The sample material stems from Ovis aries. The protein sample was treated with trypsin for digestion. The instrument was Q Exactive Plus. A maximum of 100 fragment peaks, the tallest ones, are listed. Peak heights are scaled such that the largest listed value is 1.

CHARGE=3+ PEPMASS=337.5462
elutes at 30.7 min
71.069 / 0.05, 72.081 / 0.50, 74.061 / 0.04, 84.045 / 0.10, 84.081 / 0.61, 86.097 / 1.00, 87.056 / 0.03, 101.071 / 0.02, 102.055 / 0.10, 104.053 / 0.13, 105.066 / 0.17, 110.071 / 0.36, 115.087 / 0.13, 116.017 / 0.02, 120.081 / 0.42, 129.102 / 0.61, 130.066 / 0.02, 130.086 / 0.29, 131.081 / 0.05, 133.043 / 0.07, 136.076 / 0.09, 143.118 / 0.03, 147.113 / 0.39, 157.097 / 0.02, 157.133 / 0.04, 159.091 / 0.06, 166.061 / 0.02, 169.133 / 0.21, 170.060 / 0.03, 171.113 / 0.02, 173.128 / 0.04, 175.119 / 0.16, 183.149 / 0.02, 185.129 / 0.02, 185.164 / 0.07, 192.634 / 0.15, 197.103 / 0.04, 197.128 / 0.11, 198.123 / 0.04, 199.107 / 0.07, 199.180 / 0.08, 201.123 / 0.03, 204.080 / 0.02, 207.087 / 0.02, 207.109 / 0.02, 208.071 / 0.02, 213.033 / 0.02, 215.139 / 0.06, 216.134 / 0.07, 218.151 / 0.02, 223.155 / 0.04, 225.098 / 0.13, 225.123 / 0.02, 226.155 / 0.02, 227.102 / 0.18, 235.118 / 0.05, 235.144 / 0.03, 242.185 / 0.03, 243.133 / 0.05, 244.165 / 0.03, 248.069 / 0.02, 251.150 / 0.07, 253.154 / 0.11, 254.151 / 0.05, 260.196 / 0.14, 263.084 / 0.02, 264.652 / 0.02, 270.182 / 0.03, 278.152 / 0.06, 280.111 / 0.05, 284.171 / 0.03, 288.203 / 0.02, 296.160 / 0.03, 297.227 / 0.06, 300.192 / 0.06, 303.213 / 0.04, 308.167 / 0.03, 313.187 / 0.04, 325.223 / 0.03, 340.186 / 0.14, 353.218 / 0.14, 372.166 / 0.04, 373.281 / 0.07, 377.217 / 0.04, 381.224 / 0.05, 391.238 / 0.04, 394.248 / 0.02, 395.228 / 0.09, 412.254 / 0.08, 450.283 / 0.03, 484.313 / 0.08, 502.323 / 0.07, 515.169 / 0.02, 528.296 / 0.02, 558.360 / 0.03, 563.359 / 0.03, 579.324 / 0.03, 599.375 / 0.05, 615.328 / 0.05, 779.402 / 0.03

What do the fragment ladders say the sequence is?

The precursor, m/z 337.5462 with charge state 3+, has neutral mass 1009.617 Da.

The y ladder begins at 19.018 (water plus a proton) and is read from the C-terminus:
y1 147.113: +128.095 = K
y2 260.196: +113.083 = L/I
y3 373.281: +113.085 = L/I
y4 502.323: +129.042 = E
y5 599.375: +97.052 = P
The gap from the last y ion to the whole peptide (MH+) is 411.25, which corresponds to an unread stretch

With a proton (1.007) as the starting point, the b ladder from the N-terminus reads:
b2 216.134: +215.127 = tentatively K + S, order unknown
b3 313.187: +97.053 = P
b4 412.254: +99.067 = V

That gives <215.127>PVPELLK; these steps do not settle the rest. L stands for leucine or isoleucine, which have the same mass.

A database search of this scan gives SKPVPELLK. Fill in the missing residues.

SK accounts for the 215.127 gap (calc. 215.127).
The whole peptide comes to 1009.617 Da, against 1009.617 measured.

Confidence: 99%
Fragment matches:
ion	m/z
imm(V)	72.081
y1++	74.061
imm(E-H2O)	84.045
imm(K-NH3)	84.081
imm(L/I)	86.097
imm(E)	102.055
y1-H2O+	129.102
y1-NH3+	130.086
y1+	147.113
b3++	157.097
b2-H2O+	198.123
b2-NH3+	199.107
b2+	216.134
y2-H2O+	242.185
y2+	260.196
b3-NH3+	296.160
y5++	300.192
b3+	313.187
int KPV	325.223
int PEL	340.186
y3+	373.281
b4-H2O+	394.248
b4-NH3+	395.228
b4+	412.254
y4-H2O+	484.313
y4+	502.323
y5+	599.375